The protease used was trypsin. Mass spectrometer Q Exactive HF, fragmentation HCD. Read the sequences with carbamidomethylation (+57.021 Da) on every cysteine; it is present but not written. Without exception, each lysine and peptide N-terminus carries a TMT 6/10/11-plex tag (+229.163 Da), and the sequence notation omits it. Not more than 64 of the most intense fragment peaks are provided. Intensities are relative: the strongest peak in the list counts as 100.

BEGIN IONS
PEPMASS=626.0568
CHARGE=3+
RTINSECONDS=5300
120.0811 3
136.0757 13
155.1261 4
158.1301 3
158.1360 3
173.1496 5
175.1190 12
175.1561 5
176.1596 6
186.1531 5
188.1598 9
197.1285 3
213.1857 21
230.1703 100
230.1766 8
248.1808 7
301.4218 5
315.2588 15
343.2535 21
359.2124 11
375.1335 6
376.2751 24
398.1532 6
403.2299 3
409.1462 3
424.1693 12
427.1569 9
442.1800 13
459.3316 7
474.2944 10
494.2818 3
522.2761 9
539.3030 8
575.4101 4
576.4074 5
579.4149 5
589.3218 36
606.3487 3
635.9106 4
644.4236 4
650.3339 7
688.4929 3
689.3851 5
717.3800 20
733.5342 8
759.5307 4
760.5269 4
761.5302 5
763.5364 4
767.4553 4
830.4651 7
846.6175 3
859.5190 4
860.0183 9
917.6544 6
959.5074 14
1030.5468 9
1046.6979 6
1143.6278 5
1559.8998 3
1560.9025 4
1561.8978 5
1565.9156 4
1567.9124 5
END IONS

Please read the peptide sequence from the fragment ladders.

From precursor m/z 626.0568 and charge 3+, the neutral mass comes to 1875.149 Da.

The y ladder begins at 19.018 (water plus a proton) and is read from the C-terminus:
y1 376.2751: +357.2573 = K(+229.16)
y2 733.5342: +357.2591 = K(+229.16)
y3 846.6175: +113.0833 = L/I
y4 917.6544: +71.0369 = A
y5 1046.6979: +129.0435 = E
Final y -> MH+: 829.46 = a stretch of undetermined residues

Beginning at a proton (1.007), read the b ions from the N-terminus:
b1 343.2535: +342.2462 = L/I with the terminal +229.16
b2 474.2944: +131.0409 = M
b3 589.3218: +115.0274 = D
b4 717.3800: +128.0582 = Q
b5 830.4651: +113.0851 = L/I
b6 959.5074: +129.0423 = E
b7 1030.5468: +71.0394 = A
b8 1143.6278: +113.0810 = L/I
Between the last b ion and the whole peptide (MH+ - H2O): 714.52 = a gap consistent with K(+229.16) + K(+229.16)

The matched sequence, LMDQLEALKK, has a theoretical mass of 1875.147 Da. Telling L from I takes more than these masses.

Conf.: 0.99
Peak annotations:
  230.1703 cleaved tag
  315.2588 a1
  343.2535 b1
  375.1335 int. MDQ
  376.2751 y1
  459.3316 y4(2+)
  474.2944 b2
  589.3218 b3
  635.9106 y7-NH3(2+)
  644.4236 y7(2+)
  689.3851 a4
  717.3800 b4
  733.5342 y2
  767.4553 y9(2+)
  830.4651 b5
  846.6175 y3
  917.6544 y4
  959.5074 b6
  1030.5468 b7
  1046.6979 y5
  1143.6278 b8